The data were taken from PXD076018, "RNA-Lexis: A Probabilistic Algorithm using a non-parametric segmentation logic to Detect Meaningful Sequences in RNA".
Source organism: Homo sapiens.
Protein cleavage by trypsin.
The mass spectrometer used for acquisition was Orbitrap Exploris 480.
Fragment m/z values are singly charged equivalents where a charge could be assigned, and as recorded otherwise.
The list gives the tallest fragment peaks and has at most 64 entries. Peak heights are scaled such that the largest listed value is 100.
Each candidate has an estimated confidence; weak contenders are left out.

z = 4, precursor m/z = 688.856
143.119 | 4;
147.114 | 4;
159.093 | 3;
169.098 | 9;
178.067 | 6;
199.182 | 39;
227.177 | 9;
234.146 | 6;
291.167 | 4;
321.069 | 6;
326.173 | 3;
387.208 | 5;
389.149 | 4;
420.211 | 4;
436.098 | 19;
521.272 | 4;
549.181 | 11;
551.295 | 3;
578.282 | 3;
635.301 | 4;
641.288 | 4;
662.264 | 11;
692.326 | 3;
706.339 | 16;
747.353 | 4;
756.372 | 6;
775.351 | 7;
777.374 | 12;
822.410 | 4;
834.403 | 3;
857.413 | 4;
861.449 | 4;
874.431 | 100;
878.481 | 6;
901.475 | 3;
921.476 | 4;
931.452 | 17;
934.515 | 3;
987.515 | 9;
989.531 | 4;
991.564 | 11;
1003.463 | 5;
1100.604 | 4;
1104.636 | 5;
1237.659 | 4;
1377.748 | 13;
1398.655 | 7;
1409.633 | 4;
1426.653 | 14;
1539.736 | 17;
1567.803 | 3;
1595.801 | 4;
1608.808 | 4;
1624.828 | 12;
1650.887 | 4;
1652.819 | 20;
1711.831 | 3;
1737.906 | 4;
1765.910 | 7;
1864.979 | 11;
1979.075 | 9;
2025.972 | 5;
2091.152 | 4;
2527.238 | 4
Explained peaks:
* 874.431 = y9
* 199.182 = a2
* 1652.819 = b13
* 436.098 = internal C(+57.02)C(+57.02)D
* 706.339 = y7
* 777.374 = y8
* 1624.828 = a13
* 1864.979 = y17
* 662.264 = b5
* 549.181 = internal IC(+57.02)C(+57.02)D
* 227.177 = b2
* 169.098 = internal PA
* 987.515 = y10
* 775.351 = b6
* 1765.910 = b14
* 234.146 = y2
* 321.069 = internal C(+57.02)C(+57.02)
* 1003.463 = b8
* 387.208 = b3
* 1100.604 = y11
* 635.301 = y6
* 1237.659 = y12
* 1650.887 = y15
* 420.211 = y4
* 989.531 = y18(2+)
* 1737.906 = a14
* 2091.152 = y19
* 147.114 = y1
* 389.149 = internal C(+57.02)DI
* 747.353 = a6
* 551.295 = internal LDK(+57.02)H
Candidate peptides: {"LIC(+57.02)C(+57.02)DILDVLDK(+57.02)HLIPAANTGESK": "tentative, 60%", "LIC(+57.02)C(+57.02)DILDVLD(+57.02)KHLIPAANTGESK": "speculative, 10%"}
Too few site-determining ions to place the modification firmly.